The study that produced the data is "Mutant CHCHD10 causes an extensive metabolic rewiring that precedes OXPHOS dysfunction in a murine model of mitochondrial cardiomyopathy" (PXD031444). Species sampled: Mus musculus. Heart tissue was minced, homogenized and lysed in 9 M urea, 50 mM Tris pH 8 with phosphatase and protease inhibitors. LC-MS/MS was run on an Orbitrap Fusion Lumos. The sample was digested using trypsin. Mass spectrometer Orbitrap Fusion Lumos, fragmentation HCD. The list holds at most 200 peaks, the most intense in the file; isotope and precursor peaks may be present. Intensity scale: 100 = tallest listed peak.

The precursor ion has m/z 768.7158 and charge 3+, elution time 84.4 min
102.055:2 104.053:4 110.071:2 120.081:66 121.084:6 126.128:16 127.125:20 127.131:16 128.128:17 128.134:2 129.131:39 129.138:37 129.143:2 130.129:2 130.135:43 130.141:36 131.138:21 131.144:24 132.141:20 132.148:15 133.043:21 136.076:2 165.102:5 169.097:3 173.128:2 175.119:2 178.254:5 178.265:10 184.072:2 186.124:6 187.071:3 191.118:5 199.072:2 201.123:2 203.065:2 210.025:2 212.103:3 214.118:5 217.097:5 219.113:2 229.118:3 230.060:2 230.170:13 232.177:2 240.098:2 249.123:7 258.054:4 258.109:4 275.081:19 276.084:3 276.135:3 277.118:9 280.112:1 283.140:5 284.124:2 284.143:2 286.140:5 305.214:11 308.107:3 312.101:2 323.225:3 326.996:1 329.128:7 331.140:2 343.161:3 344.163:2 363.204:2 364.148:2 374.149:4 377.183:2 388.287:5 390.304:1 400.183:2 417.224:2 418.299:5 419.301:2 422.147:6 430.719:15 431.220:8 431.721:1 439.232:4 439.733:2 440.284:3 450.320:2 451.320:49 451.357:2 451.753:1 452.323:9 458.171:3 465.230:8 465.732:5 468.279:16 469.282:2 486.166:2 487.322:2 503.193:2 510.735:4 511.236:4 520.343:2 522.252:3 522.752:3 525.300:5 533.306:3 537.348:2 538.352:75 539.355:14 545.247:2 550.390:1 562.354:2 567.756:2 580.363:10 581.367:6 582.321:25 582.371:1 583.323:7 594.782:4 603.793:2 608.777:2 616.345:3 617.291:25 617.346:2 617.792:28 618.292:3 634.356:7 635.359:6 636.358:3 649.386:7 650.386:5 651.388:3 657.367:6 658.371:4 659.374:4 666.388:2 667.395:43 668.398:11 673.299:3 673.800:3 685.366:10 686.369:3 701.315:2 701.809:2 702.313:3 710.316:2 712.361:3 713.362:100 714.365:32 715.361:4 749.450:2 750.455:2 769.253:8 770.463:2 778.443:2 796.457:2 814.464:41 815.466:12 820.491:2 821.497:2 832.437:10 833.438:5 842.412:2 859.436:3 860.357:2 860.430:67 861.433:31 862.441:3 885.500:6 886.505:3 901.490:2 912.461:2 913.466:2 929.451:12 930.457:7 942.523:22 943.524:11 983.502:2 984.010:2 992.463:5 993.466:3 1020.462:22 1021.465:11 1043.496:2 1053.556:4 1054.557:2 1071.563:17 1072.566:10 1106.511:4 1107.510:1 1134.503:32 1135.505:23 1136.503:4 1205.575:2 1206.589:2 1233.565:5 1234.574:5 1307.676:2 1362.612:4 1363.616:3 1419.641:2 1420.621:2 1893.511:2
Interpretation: (tmtpro)-YGGMFC(cam)NVEGAFESK(tmtpro) (prob. 99%)
Elemental formula: C90[13C]14H156N20[15N]4O30S2; Calculated monoisotopic mass: 2303.1212 Da; Error: +1.9 ppm; Matched intensity: 77%; Backbone bonds with an ion: 14 of 14; Protein: Dihydropyrimidinase-like 3 (Dpysl3, E9PWE8); Position in protein: 34-48; Organism: Mus musculus; Residues the ladder does not order: none
Peak labels:
imm E: 102.06
imm M: 104.05
imm F: 120.08
imm F M+1: 121.08
tag reporter: 126.13
tag reporter: 127.13
tag reporter: 127.13
tag reporter: 128.13
tag reporter: 128.13
tag reporter: 129.13
tag reporter: 129.14
tag reporter: 129.14
tag reporter: 130.13
tag reporter: 130.14
tag reporter: 130.14
tag reporter: 131.14
tag reporter: 131.14
tag reporter: 132.14
tag reporter: 132.15
imm C(cam): 133.04
imm Y: 136.08
int(NV-CO): 186.12
int(EG): 187.07
int(AF-CO): 191.12
int(VE-CO): 201.12
int(NV): 214.12
int(AF): 219.11
int(VE): 229.12
int(EGA-H2O): 240.10
int(FE-CO): 249.12
int(EGA): 258.11
int(C(cam)N): 275.08
int(C(cam)N) M+1: 276.08
int(GAF): 276.14
int(FE): 277.12
int(FC(cam)-CO): 280.11
int(VEG): 286.14
whole tag: 305.21
int(FC(cam)): 308.11
int(NVE): 343.16
int(FES): 364.15
int(C(cam)NV): 374.15
int(NVEG): 400.18
int(FC(cam)N): 422.15
a1: 440.28
y1: 451.32
y1 M+1: 452.32
b1: 468.28
b1 M+1: 469.28
int(C(cam)NVE): 503.19
y2-H2O: 520.34
b2: 525.30
y2: 538.35
y2 M+1: 539.36
b3: 582.32
b3 M+1: 583.32
y3-H2O: 649.39
y3-H2O M+1: 650.39
y3-H2O M+2: 651.39
y3: 667.40
y3 M+1: 668.40
a4: 685.37
a4 M+1: 686.37
b4: 713.36
b4 M+1: 714.37
y4-H2O: 796.46
y4: 814.46
y4 M+1: 815.47
a5: 832.44
a5 M+1: 833.44
b5-H2O: 842.41
b5: 860.43
b5 M+1: 861.43
b5 M+2: 862.44
y5: 885.50
y5 M+1: 886.51
y6: 942.52
y6 M+1: 943.52
a6: 992.46
a6 M+1: 993.47
b6: 1020.46
b6 M+1: 1021.47
y7-H2O: 1053.56
y7-H2O M+1: 1054.56
y7: 1071.56
y7 M+1: 1072.57
a7: 1106.51
a7 M+1: 1107.51
b7: 1134.50
b7 M+1: 1135.51
b7 M+2: 1136.50
a8: 1205.58
a8 M+1: 1206.59
b8: 1233.57
b8 M+1: 1234.57
b9: 1362.61
b9 M+1: 1363.62
b10: 1419.64